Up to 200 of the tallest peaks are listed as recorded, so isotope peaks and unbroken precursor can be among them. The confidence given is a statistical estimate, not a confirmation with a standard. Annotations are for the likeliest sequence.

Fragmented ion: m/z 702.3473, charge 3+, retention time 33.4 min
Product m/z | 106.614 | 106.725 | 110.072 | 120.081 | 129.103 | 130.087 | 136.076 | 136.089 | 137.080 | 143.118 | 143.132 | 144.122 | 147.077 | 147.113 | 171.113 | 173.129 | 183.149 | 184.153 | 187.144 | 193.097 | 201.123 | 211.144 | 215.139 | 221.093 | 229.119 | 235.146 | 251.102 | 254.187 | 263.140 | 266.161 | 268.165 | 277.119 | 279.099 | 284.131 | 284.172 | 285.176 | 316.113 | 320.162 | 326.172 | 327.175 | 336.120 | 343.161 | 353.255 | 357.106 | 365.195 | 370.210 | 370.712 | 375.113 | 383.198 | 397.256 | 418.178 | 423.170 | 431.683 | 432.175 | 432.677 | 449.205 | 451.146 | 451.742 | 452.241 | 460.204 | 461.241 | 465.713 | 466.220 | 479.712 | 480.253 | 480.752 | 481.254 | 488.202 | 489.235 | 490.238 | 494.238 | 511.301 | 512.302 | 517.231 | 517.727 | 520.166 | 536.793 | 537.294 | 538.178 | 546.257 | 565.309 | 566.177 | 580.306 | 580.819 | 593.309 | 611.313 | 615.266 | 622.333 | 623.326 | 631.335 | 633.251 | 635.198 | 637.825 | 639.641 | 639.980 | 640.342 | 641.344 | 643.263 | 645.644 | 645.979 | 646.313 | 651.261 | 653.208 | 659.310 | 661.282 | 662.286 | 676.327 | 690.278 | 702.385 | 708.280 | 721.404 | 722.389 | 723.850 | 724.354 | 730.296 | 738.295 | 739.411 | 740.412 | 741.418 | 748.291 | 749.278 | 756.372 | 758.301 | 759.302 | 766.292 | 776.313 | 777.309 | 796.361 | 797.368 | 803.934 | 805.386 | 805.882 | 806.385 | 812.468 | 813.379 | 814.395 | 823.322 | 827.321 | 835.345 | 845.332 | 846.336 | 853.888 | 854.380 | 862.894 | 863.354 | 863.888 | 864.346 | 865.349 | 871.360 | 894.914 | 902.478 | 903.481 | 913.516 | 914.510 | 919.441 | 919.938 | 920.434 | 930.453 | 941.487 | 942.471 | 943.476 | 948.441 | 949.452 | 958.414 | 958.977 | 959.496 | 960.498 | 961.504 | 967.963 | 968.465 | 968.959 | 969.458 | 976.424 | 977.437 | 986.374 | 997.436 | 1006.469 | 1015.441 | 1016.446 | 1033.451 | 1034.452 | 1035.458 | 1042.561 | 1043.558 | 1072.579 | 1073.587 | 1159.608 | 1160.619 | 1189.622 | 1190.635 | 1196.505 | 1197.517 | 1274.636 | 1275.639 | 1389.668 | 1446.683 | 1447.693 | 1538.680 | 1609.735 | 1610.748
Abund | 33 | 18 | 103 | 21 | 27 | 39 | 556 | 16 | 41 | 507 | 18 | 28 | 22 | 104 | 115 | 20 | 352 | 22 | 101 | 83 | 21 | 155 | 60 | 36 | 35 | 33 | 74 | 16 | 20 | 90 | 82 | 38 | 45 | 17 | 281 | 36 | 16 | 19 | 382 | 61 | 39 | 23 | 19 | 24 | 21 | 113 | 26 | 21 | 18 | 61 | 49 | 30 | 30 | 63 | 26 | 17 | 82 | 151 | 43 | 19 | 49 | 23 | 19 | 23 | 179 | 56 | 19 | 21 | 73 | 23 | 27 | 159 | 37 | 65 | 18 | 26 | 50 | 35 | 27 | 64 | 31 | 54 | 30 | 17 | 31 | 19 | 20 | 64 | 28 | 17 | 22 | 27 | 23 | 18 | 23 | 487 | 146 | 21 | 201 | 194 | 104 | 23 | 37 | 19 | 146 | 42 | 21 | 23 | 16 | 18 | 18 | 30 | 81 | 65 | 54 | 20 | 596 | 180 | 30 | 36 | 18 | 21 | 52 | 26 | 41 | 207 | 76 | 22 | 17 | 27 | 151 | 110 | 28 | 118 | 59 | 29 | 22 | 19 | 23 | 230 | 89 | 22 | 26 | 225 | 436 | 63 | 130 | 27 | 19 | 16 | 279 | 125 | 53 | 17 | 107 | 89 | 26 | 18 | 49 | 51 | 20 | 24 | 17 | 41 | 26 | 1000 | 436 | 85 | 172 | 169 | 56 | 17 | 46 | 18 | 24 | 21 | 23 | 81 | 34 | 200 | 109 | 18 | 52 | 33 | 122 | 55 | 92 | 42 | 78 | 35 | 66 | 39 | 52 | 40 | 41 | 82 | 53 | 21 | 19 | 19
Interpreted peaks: 147.113 y1 +K, 284.172 y2 +H, 397.256 y3 +I, 511.301 y4 +N, 640.342 y5 +E, 739.411 y6 +V, 370.210 y6++, 902.478 y7 +Y, 451.742 y7++, 959.496 y8 +G, 480.253 y8++, 1072.579 y9 +L, 536.793 y9++, 1159.608 y10 +S, 580.306 y10++, 1274.636 y11 +D, 637.825 y11++, 1389.668 y12 +D, 1446.683 y13 +G, 723.850 y13++, 1609.735 y14 +Y, 805.386 y14++, 862.894 y15++ +D, 919.441 y16++ +L, 967.963 y17++ +P, 645.644 y17+++, 171.113 b2 +GL, 268.165 b3 +P, 1033.451 b10, 129.103 y1-H2O, 130.087 y1-NH3, 266.161 y2-H2O, 622.333 y5-H2O, 721.404 y6-H2O, 722.389 y6-NH3, 941.487 y8-H2O, 942.471 y8-NH3, 853.888 y15-H2O++, 854.380 y15-NH3++, 813.379 b8-H2O, 1015.441 b10-H2O, 143.118 a2, 173.129 internal-SL-CO, 183.149 internal-LP-CO, 193.097 internal-YG-CO, 201.123 internal-SL, 211.144 internal-LP, 221.093 internal-YG, 229.119 internal-LD, 235.146 internal-YV-CO, 251.102 internal-DY-CO, 263.140 internal-YV, 279.099 internal-DY, 320.162 internal-GYV, 326.172 internal-PLD, 336.120 internal-DYG, 343.161 internal-VEN, 365.195 internal-NIH, 375.113 internal-GDDS, 449.205 internal-LDYG, 451.146 internal-DYGD, 489.235 internal-PLDY, 494.238 internal-ENIH, 546.257 internal-PLDYG, 661.282 internal-PLDYGD, 110.072 H immonium, 136.076 Y immonium, 137.080 Y immonium iso1, 144.122 a2 iso1, 184.153 internal-LP-CO iso1, 285.176 y2 iso1, 327.175 internal-PLD iso1, 370.712 y6++ iso1, 452.241 y7++ iso1, 480.752 y8++ iso1, 481.254 y8++ iso2, 490.238 internal-PLDY iso1, 512.302 y4 iso1, 537.294 y9++ iso1, 641.344 y5 iso1, 645.979 y17+++ iso1, 646.313 y17+++ iso2, 662.286 internal-PLDYGD iso1, 724.354 y13++ iso1, 740.412 y6 iso1, 741.418 y6 iso2, 805.882 y14++ iso1, 806.385 y14++ iso2, 903.481 y7 iso1, 919.938 y16++ iso1, 920.434 y16++ iso2, 943.476 y8-NH3 iso1, 960.498 y8 iso1, 961.504 y8 iso2, 968.465 y17++ iso1, 968.959 y17++ iso2, 969.458 y17++ iso3, 1016.446 b10-H2O iso1, 1034.452 b10 iso1, 1035.458 b10 iso2, 1073.587 y9 iso1, 1160.619 y10 iso1, 1275.639 y11 iso1, 1447.693 y13 iso1, 1610.748 y14 iso1
Best candidate: GLPLDYGDDSLGYVENIHK
Posterior probability: 99%
Mods: none; Formula: C94H141N23O32; Calculated mass: 2104.0113 Da; Mass error: +4.2 ppm; Share of listed intensity explained: 75%; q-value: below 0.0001; Protein match: Citrate synthase (Celly_2176, F0RF22); Position in protein: 181-199; Precursor neutral mass: 2104.020 Da

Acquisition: Organisms in this study: Cellulophaga lytica and Pseudosulfitobacter pseudonitzschiae. Conditions of this sample: material: cells from agar colonies; medium: RMAR agar (1.2% agar). The digest was prepared with trypsin. Peptides were fragmented with HCD and the spectra were recorded on Orbitrap Exploris 480.